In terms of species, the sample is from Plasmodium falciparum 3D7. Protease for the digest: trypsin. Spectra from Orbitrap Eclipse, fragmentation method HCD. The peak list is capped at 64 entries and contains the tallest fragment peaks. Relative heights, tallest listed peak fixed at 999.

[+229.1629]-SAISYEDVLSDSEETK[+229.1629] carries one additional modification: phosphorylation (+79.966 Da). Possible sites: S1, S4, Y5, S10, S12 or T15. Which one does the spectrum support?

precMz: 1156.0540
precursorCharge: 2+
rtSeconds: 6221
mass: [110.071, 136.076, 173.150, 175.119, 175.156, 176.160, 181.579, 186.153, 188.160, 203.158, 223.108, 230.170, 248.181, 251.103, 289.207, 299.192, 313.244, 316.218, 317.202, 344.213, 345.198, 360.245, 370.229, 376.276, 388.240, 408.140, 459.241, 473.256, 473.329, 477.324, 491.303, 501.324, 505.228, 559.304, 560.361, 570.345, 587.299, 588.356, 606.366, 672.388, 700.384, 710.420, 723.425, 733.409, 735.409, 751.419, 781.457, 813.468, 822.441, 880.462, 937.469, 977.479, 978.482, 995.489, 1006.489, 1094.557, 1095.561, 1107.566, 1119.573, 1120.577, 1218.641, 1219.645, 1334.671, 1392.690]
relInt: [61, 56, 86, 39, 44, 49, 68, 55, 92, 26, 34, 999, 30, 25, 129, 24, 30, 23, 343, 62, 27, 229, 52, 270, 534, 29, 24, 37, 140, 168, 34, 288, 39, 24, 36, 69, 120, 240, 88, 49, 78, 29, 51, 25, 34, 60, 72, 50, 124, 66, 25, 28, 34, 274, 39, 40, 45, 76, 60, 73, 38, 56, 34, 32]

Judged by y5 at 822.441 and y6 at 937.469, the fit is to S10 and not to S12. Localization to S10 is in line with b5 at 751.419, b6 at 880.462 and b7 at 995.489; localization to Y5 is not. S10 accounts for y2 at 477.324, y3 at 606.366 and y5 at 822.441, which T15 cannot do. S10 carries the modification: [+229.1629]-SAISYEDVLS[+79.9663]DSEETK[+229.1629].

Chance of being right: 99%
Peak identities: {"230.170": "intact tag", "388.240": "b2", "317.202": "b1", "501.324": "b3", "995.489": "b7", "376.276": "y1", "588.356": "b4", "360.245": "a2", "477.324": "y2", "473.329": "a3", "289.207": "a1", "822.441": "y5", "606.366": "y3", "1120.577": "y8-H3PO4 isotope", "570.345": "b4-H2O", "880.462": "b6", "751.419": "b5", "1119.573": "y8-H3PO4", "1219.645": "y9-H3PO4 isotope", "136.076": "immonium Y", "370.229": "b2-H2O", "723.425": "a5", "1095.561": "b8 isotope", "1094.557": "b8", "1006.489": "y7-H3PO4", "1218.641": "y9-H3PO4", "560.361": "a4", "978.482": "b7-H2O isotope", "735.409": "y4", "223.108": "int. SY-CO", "408.140": "int. YED", "977.479": "b7-H2O", "937.469": "y6", "733.409": "b5-H2O", "251.103": "int. SY"}